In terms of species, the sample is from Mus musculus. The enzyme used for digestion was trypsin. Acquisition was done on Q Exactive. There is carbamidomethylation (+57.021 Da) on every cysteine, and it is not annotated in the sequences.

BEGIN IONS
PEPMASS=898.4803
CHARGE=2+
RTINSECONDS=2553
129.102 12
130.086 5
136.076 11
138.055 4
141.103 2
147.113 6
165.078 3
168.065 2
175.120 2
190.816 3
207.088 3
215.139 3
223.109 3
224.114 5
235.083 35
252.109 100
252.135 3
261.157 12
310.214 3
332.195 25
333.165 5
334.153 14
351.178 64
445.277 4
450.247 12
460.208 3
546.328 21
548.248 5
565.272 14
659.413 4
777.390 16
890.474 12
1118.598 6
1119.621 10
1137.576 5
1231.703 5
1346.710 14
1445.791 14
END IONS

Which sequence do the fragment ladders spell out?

The precursor's neutral mass is 1794.946 Da, given m/z 898.4803 and charge 2+.

y series (read from the C-terminus; start 19.018, water plus a proton):
y1 147.113: +128.095 = K
y 261.157: +114.044 = possibly N, or G + G
y 332.195: +71.038 = A
y 445.277: +113.082 = L/I
y 546.328: +101.051 = T
y 659.413: +113.085 = L/I
y 1118.598: +459.185 = an unassigned stretch
y 1346.710: +228.112 = possibly D + L/I, or E + V, or M + P
y 1445.791: +99.081 = V
MH+ minus the last y ion: 350.16 = an unassigned stretch

b ions: N-terminus first, starting mass one proton (1.007):
b2 252.109: +251.102 = possibly H + N
b3 351.178: +99.069 = V
b4 450.247: +99.069 = V
b5 565.272: +115.025 = D

b 565.272 plus y 1118.598 differs from the neutral mass plus two protons by 113.09 = L/I

That gives <gap 251.102>VVDL<gap 459.185>LTLA<gap 114.044>K; these steps do not settle the rest. I and L are not distinguished.

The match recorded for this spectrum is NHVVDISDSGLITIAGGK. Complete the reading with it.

251.102: NH, 251.102 by calculation
459.185: SDSGL, 459.197 by calculation
114.044: GG, 114.043 by calculation
The whole peptide comes to 1794.948 Da, against 1794.946 measured.

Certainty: almost certain
Fragment ions:
  129.102 y1-H2O+
  130.086 y1-NH3+
  147.113 y1+
  215.139 internal-IT
  224.114 a2+
  235.083 b2-NH3+
  252.109 b2+
  261.157 y3+
  332.195 y4+
  333.165 b3-H2O+
  334.153 b3-NH3+
  351.178 b3+
  445.277 y5+
  450.247 b4+
  546.328 y6+
  548.248 b5-NH3+
  565.272 b5+
  659.413 y7+
  1118.598 y12+
  1137.576 b11+
  1231.703 y13+
  1346.710 y14+
  1445.791 y15+